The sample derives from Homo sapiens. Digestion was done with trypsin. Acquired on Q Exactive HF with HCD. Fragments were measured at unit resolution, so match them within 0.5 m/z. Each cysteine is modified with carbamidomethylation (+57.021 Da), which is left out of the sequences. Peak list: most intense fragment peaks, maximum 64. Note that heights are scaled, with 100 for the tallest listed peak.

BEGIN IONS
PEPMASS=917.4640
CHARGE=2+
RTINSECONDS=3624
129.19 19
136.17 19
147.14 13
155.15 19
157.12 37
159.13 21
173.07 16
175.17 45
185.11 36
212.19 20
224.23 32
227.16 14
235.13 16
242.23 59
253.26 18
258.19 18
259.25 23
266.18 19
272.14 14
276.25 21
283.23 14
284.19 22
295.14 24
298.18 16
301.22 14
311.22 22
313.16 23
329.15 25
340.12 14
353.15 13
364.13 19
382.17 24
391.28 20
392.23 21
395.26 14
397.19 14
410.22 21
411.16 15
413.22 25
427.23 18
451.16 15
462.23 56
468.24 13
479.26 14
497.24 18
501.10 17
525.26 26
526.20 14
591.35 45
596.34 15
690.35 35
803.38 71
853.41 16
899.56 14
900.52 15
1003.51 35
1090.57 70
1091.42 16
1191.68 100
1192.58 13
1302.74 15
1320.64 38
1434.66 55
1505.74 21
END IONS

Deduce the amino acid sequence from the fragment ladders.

The 2+ precursor ion, m/z 917.4640, has neutral mass 1832.913 Da.

y series read C-terminus first; origin at water plus a proton (19.018):
y1 175.17: +156.15 = R
y2 276.25: +101.08 = T
y? 462.23: +185.98 = a mass that would fit W, or A + D, or E + G, or S + V
y? 591.35: +129.12 = E
y? 690.35: +99.00 = V
y? 803.38: +113.03 = L/I
y? 1003.51: +200.13 = a mass that would fit A + E, or L/I + S, or T + V
y? 1090.57: +87.06 = S
y? 1191.68: +101.11 = T
y? 1320.64: +128.96 = E
y? 1434.66: +114.02 = N
y? 1505.74: +71.08 = A
From the last y ion up to MH+: 328.18 = a stretch that the mass alone does not identify

Reading the b ions from the N-terminus, with a proton (1.007) as the start:
b2 185.11: +184.10 = a mass that would fit A + L/I, or P + S
b3 242.23: +57.12 = G
b4 329.15: +86.92 = S

The steps fix [184.10 Da]GSANETS[200.13 Da]LVE[185.98 Da]TR, where a mass stands for residues that they leave open. Each L may be isoleucine.

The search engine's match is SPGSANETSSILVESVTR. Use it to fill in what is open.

184.10 = SP (calculated 184.085)
200.13 = SI (calculated 200.116)
185.98 = SV (calculated 186.100)
The peptide's calculated mass is 1832.912 Da.

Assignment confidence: almost certain
Fragment assignments: 175.17 -> y1 | 276.25 -> y2 | 462.23 -> y4 | 591.35 -> y5 | 690.35 -> y6 | 803.38 -> y7 | 1003.51 -> y9 | 1090.57 -> y10 | 1191.68 -> y11 | 596.34 -> y11^2 | 1320.64 -> y12 | 1434.66 -> y13 | 1505.74 -> y14 | 185.11 -> b2 | 242.23 -> b3 | 329.15 -> b4 | 258.19 -> y2-H2O | 899.56 -> y8-NH3 | 224.23 -> b3-H2O | 311.22 -> b4-H2O | 382.17 -> b5-H2O | 497.24 -> b6-NH3 | 157.12 -> a2 | 301.22 -> a4 | 1091.42 -> y10 iso1 | 1192.58 -> y11 iso1